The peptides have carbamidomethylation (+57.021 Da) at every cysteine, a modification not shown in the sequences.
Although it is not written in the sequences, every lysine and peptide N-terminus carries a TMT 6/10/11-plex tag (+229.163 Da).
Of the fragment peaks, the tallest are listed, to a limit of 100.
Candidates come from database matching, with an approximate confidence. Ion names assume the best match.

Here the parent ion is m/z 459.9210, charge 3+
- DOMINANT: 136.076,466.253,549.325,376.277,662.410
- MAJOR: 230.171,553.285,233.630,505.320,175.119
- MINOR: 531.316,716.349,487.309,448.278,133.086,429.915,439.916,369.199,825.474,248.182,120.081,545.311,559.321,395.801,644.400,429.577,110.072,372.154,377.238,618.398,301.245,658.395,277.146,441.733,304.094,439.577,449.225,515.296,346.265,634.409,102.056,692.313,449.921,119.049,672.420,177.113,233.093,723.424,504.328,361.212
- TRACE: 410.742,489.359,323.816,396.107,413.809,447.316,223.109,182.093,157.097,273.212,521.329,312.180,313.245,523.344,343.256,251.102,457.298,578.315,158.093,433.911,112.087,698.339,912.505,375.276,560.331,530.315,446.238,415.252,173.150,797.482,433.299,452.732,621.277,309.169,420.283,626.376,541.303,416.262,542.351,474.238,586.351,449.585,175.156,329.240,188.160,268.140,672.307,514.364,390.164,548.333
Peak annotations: 175.119 y1, 312.180 y2, 369.199 y3, 466.253 y4, 233.630 y4 2+, 553.285 y5, 277.146 y5 2+, 716.349 y6, 377.238 b1, 448.278 b2, 549.325 b3, 662.410 b4, 825.474 b5, 912.505 b6, 158.093 y1-NH3, 449.225 y4-NH3, 268.140 y5-H2O 2+, 698.339 y6-H2O, 531.316 b3-H2O, 644.400 b4-H2O, 420.283 a2, 521.329 a3, 797.482 a5, 223.109 int(YS-CO), 233.093 int(YS-H2O), 251.102 int(YS), 110.072 H immonium, 112.087 R-NH3 immonium, 120.081 F immonium, 136.076 Y immonium, 230.171 cleaved tag
Peptide: FATLYSPGHR
Probability: 99%
Modified residues: only the fixed ones | Calculated monoisotopic mass: 1376.7404 Da | Intensity explained: 57% | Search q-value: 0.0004 | Protein match: Endonuclease domain-containing 1 protein (Endod1, Q8C522) | Position in protein: 65-74 | Observed mass: 1376.741 Da | Residues the ladder does not order: none

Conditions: Sample source (organism): Mus musculus. Recorded for this sample: material: brain; tmt mix: wobbler and wild type; fraction: 5. The enzyme used for digestion was trypsin. Data acquired on Q Exactive.